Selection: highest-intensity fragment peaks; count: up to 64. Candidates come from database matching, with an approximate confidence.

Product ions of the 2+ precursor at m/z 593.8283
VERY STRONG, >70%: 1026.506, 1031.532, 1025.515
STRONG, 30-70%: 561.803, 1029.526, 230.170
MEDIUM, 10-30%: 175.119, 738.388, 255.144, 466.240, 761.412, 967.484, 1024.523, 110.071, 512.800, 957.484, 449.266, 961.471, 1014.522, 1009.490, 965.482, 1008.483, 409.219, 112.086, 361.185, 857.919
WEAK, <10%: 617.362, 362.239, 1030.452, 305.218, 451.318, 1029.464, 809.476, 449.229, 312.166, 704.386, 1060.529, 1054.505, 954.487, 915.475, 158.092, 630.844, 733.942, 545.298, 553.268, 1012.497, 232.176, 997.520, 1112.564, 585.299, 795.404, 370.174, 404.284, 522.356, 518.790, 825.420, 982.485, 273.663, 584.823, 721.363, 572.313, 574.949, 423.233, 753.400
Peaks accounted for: 175.119: y1 | 738.388: y8 | 825.420: y9 | 362.239: b1 | 449.266: b2 | 617.362: b4 | 704.386: b5 | 761.412: b6 | 915.475: b8 | 158.092: y1-NH3 | 255.144: y2-NH3 | 312.166: y3-NH3 | 409.219: y4-NH3 | 466.240: y5-NH3 | 553.268: y6-NH3 | 721.363: y8-NH3 | 361.185: y8-NH3++ | 584.823: p-H2O++ | 112.086: immonium R-NH3
Candidate sequences:
1. [TMTpro]-GSPASGPGPR 99%
Formula: C44[13C]7H84N14[15N]2O16
Error: -0.5 ppm
Intensity explained: 22%
Backbone bonds with an ion: 7 of 9
Source protein: Thymidine kinase 2, mitochondrial (TK2, O00142)
Protein's organism: Homo sapiens

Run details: The material is from Homo sapiens. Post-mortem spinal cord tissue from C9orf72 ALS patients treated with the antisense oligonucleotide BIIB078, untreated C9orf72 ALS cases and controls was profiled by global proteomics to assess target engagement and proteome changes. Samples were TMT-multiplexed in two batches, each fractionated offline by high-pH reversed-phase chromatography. Digestion was done with trypsin. Instrument used: Orbitrap Astral. Fragmentation used: HCD.